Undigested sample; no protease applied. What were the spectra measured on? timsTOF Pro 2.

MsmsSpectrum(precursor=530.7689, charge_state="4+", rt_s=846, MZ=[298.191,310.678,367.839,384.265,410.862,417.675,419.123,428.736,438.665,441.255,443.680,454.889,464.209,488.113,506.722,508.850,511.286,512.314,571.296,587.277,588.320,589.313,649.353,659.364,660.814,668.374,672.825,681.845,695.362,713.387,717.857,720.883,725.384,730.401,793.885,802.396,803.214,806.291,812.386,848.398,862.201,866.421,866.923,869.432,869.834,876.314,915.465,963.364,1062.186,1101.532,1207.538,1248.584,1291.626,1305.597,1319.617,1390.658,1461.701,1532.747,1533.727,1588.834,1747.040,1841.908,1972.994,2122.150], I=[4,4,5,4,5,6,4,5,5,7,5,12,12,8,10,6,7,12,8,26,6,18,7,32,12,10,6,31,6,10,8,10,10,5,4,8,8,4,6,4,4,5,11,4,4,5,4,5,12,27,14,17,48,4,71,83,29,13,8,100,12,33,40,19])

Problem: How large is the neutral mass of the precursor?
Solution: Evaluating 4 × (m/z − 1.00728) gives 2119.046 Da.

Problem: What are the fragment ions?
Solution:
- 588.320: y5
- 659.364: y6 +A
- 730.401: y7 +A
- 1533.727: y14
- 587.277: b5
- 1101.532: b9
- 367.839: b9^3
- 1248.584: b10 +F
- 1319.617: b11 +A
- 1390.658: b12 +A
- 464.209: b12^3
- 1461.701: b13 +A
- 1532.747: b14 +A
- 802.396: b15^2 +A
- 866.421: b16^2 +K
- 1972.994: b18 +QL
- 571.296: y5-NH3
- 713.387: y7-NH3
- 812.386: b7-H2O
- 793.885: b15-NH3^2
- 1841.908: b17-H2O
- 1291.626: a11

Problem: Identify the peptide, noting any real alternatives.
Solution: REVSDKDRDFAAAAAKQLE
Confidence in the match: 99%

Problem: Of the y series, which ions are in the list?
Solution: y5, y6, y7 and y14.

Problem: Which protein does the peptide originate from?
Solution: Erythrocyte membrane protein band 4.1-like 3 (Epb41l3, A6KF70), residues 63 to 81; it is shared, with other genes numbering 1.

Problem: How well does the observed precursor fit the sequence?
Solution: Error -9.1 ppm vs. calculated m/z 530.7737.